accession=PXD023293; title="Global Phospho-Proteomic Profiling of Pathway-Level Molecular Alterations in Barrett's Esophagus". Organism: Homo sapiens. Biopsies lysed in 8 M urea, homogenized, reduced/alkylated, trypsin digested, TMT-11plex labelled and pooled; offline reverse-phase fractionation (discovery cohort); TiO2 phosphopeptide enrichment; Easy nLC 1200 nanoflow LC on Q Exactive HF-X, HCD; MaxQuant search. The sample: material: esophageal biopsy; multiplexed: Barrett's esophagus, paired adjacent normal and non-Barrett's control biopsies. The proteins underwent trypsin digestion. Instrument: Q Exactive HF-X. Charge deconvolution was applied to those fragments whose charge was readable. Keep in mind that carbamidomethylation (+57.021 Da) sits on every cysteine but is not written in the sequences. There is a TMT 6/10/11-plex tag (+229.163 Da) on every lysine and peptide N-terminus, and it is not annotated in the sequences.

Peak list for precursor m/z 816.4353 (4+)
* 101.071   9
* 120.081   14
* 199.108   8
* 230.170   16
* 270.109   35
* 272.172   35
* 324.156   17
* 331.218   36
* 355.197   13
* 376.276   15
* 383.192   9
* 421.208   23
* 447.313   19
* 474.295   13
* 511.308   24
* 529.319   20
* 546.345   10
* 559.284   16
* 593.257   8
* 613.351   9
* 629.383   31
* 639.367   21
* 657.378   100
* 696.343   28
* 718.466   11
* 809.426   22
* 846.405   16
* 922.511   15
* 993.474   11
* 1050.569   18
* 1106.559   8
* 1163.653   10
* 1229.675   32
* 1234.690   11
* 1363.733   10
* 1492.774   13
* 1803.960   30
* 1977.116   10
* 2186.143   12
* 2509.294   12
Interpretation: TPTQPPPEPGDLPTIEEALQIIHSAEPR
Est. probability: 99%
Modifications: only the fixed ones
Theoretical neutral mass: 3261.7084 Da
Mass error: +1.1 ppm
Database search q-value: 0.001
Taxon: Homo sapiens
Precursor neutral mass: 3261.712 Da
Matched peaks:
* 101.071   9 "immonium Q"
* 120.081   14 "none"
* 199.108   8 "PT internal"
* 230.170   16 "whole tag"
* 270.109   35 "PGD internal"
* 272.172   35 "y2"
* 324.156   17 "PPE internal"
* 331.218   36 "b1"
* 355.197   13 "none"
* 376.276   15 "none"
* 383.192   9 "PGDL internal"
* 421.208   23 "PPPE internal"
* 447.313   19 "none"
* 474.295   13 "none"
* 511.308   24 "b3-H2O"
* 529.319   20 "b3"
* 546.345   10 "none"
* 559.284   16 "y5"
* 593.257   8 "PPEPGD internal"
* 613.351   9 "none"
* 629.383   31 "a4"
* 639.367   21 "b4-H2O"
* 657.378   100 "b4"
* 696.343   28 "y6"
* 718.466   11 "none"
* 809.426   22 "y7"
* 846.405   16 "none"
* 922.511   15 "y8"
* 993.474   11 "none"
* 1050.569   18 "y9"
* 1106.559   8 "none"
* 1163.653   10 "y10"
* 1229.675   32 "none"
* 1234.690   11 "y11"
* 1363.733   10 "y12"
* 1492.774   13 "y13"
* 1803.960   30 "y16"
* 1977.116   10 "none"
* 2186.143   12 "y20"
* 2509.294   12 "y23"